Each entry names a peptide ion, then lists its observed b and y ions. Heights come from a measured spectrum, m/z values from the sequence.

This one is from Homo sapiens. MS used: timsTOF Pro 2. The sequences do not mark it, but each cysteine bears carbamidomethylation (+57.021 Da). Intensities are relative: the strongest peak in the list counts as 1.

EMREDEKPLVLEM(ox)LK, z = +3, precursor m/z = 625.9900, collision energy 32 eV
```text
395.655=0.525 "b6++"
459.703=0.635 "b7++"
479.786=0.720 "y8++"
508.229=0.575 "b8++"
536.275=0.370 "y4"
543.833=0.525 "y9++"
546.234=0.275 "b4"
564.771=0.470 "b9++"
608.354=0.535 "y10++"
614.306=0.330 "b10++"
649.359=0.380 "y5"
661.261=0.860 "b5"
670.848=0.285 "b11++"
735.369=0.485 "b12++"
748.427=0.355 "y6"
790.304=0.190 "b6"
808.887=0.565 "b13++"
861.511=0.240 "y7"
918.399=1.000 "b7"
958.564=0.505 "y8"
```

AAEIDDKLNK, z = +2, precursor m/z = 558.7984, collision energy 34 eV
```text
261.156=0.898 "y2"
272.124=1.000 "b3"
374.240=0.337 "y3"
500.235=0.531 "b5"
617.362=0.092 "y5"
732.389=0.837 "y6"
845.473=0.929 "y7"
856.441=0.684 "b8"
970.484=0.541 "b9"
974.515=0.306 "y8"
1045.552=0.735 "y9"
```

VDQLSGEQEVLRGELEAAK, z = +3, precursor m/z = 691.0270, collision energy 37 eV
```text
289.187=0.269 "y3"
343.161=0.279 "b3"
456.245=0.161 "b4"
493.785=0.142 "y9++"
531.314=0.294 "y5"
543.319=0.234 "y10++"
600.299=0.367 "b6"
607.841=0.316 "y11++"
671.870=0.275 "y12++"
717.378=0.231 "y7"
729.341=0.180 "b7"
764.902=1.000 "y14++"
808.418=0.500 "y15++"
827.426=0.120 "b15++"
864.960=0.269 "y16++"
873.479=0.101 "y8"
891.947=0.212 "b16++"
928.989=0.120 "y17++"
986.443=0.136 "b9"
986.503=0.585 "y18++"
986.563=0.161 "y9"
1085.511=0.142 "b10"
1085.631=0.111 "y10"
1198.595=0.130 "b11"
1342.733=0.206 "y12"
1615.829=0.098 "y15"
```

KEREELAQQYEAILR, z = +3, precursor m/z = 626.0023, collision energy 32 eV
```text
288.203=0.221 "y2"
382.719=0.551 "y6++"
393.211=0.544 "b6++"
401.287=0.596 "y3"
428.730=0.772 "b7++"
472.324=0.890 "y4"
492.759=0.544 "b8++"
510.777=0.522 "y8++"
556.788=0.684 "b9++"
601.367=0.448 "y5"
638.320=0.551 "b10++"
672.331=0.448 "b5"
702.841=0.522 "b11++"
764.430=1.000 "y6"
785.415=0.427 "b6"
809.931=0.566 "y13++"
851.444=0.500 "b14++"
856.452=0.169 "b7"
874.452=0.566 "y14++"
892.489=0.404 "y7"
984.511=0.338 "b8"
1020.547=0.066 "y8"
1091.584=0.382 "y9"
1112.569=0.493 "b9"
1204.668=0.537 "y10"
```

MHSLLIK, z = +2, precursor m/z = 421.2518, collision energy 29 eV
```text
260.197=0.367 "y2"
269.107=0.721 "b2"
356.139=1.000 "b3"
373.281=0.384 "y3"
469.223=0.467 "b4"
486.365=0.742 "y4"
573.397=0.341 "y5"
582.307=0.445 "b5"
695.391=0.188 "b6"
710.456=0.310 "y6"
```

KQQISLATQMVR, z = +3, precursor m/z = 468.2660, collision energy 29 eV
```text
405.228=0.721 "y3"
533.286=0.674 "y4"
585.336=0.779 "b5"
634.334=0.907 "y5"
698.420=1.000 "b6"
705.371=0.837 "y6"
769.457=0.407 "b7"
818.455=0.802 "y7"
```

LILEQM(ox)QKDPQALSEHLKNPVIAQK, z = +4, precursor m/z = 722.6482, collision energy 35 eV
```text
227.175=0.576 "b2"
340.259=0.479 "b3"
346.208=0.382 "y3"
449.279=0.430 "y8++"
459.293=0.352 "y4"
558.292=0.382 "b9++"
574.351=0.297 "y10++"
606.818=0.394 "b10++"
655.414=0.461 "y6"
670.848=0.418 "b11++"
682.388=0.497 "y12++"
738.930=0.109 "y13++"
769.457=0.563 "y7"
774.449=1.000 "y14++"
838.478=0.509 "y15++"
887.005=0.497 "y16++"
897.552=0.345 "y8"
939.475=0.503 "b16++"
944.518=0.364 "y17++"
1000.550=0.370 "b8"
1010.636=0.236 "y9"
1115.577=0.636 "b9"
1210.142=0.309 "y21++"
1363.769=0.079 "y12"
```

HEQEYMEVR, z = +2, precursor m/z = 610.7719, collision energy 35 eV
```text
267.109=0.391 "b2"
274.187=0.240 "y2"
395.167=0.484 "b3"
403.230=0.354 "y3"
524.210=0.583 "b4"
534.270=0.292 "y4"
687.273=0.411 "b5"
697.334=0.130 "y5"
818.314=0.193 "b6"
826.376=0.339 "y6"
947.356=0.323 "b7"
954.435=1.000 "y7"
1046.425=0.240 "b8"
1083.478=0.432 "y8"
```

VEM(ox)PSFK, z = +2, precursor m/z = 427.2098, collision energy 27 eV
```text
229.118=0.856 "b2"
294.181=0.836 "y2"
376.154=0.346 "b3"
381.213=0.664 "y3"
478.266=1.000 "y4"
625.301=0.394 "y5"
754.344=0.990 "y6"
```